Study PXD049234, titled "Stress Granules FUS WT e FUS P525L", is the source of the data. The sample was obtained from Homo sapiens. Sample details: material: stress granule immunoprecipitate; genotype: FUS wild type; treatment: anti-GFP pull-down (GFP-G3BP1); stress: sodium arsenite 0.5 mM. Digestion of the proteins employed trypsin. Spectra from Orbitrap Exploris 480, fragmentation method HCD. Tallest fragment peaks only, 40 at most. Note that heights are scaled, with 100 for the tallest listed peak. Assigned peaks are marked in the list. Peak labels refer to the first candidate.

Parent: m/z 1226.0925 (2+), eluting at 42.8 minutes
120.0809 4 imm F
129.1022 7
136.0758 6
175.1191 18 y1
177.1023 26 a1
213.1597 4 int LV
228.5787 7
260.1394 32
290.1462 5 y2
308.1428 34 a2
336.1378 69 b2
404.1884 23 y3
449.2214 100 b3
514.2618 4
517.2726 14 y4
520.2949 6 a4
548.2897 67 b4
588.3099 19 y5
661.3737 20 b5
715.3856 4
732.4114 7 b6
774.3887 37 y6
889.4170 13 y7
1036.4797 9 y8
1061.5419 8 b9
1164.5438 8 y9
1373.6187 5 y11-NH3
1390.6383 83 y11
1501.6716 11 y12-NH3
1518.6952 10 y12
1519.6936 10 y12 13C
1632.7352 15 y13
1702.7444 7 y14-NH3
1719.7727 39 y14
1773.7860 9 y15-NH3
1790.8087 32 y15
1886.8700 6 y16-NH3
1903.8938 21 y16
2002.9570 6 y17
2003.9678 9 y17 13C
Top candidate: [+57.0215]-FMLVLASNQPEQFDWAINDR - likely, 65%
Neutral mass: 2450.170 Da